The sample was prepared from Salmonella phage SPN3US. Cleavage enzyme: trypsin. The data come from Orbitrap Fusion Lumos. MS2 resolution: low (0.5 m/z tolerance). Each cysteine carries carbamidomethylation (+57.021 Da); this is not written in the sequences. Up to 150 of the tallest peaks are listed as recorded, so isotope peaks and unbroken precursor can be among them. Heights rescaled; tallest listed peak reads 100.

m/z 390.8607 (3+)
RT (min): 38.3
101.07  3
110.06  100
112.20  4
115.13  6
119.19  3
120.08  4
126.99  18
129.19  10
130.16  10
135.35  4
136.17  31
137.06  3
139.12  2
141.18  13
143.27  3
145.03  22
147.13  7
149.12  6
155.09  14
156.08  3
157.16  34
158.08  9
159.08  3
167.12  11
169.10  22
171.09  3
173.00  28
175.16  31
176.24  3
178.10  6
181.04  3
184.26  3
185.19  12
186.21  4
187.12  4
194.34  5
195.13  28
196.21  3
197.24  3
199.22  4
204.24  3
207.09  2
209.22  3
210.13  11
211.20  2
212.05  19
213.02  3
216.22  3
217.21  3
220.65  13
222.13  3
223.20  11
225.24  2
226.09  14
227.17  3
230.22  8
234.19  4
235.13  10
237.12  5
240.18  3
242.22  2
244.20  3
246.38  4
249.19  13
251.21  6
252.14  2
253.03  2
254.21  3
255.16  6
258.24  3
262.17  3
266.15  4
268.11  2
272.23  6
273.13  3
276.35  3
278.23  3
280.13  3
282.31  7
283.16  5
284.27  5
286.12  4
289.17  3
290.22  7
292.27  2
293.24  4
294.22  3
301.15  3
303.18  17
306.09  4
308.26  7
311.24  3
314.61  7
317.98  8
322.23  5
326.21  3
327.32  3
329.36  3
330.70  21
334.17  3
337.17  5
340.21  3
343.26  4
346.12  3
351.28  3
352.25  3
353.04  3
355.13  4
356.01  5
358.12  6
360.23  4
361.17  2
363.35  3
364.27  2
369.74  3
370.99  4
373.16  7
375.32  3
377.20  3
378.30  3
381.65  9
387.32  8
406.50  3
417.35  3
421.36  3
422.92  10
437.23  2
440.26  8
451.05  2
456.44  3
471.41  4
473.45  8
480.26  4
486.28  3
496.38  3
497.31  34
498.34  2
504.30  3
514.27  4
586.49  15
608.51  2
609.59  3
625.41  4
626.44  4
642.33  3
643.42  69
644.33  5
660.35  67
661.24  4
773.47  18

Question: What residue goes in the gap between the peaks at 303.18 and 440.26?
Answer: The difference is 137.08, which corresponds to histidine (H), residue mass 137.06.

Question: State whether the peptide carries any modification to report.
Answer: No, none to report.

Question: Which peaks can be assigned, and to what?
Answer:
- y1 +R, 175.16
- y2 +Q, 303.18
- y3 +H, 440.26
- y3++, 220.65
- y4 +G, 497.31
- y4++, 249.19
- y5 +Y, 660.35
- y5++, 330.70
- y6 +I, 773.47
- y7++ +A, 422.92
- b2 +DG, 173.00
- b3 +G, 230.22
- y1-H2O, 157.16
- b2-H2O, 155.09
- a2, 145.03
- immonium H, 110.06
- immonium Y, 136.17
- y4 M+1, 498.34
- y5 M+1, 661.24

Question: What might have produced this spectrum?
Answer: DGGPAIYGHQR (prob. 0.99)

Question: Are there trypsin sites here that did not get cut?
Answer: There are none.

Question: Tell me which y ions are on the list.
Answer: y1, y2, y3, y4, y5, y6 and y7.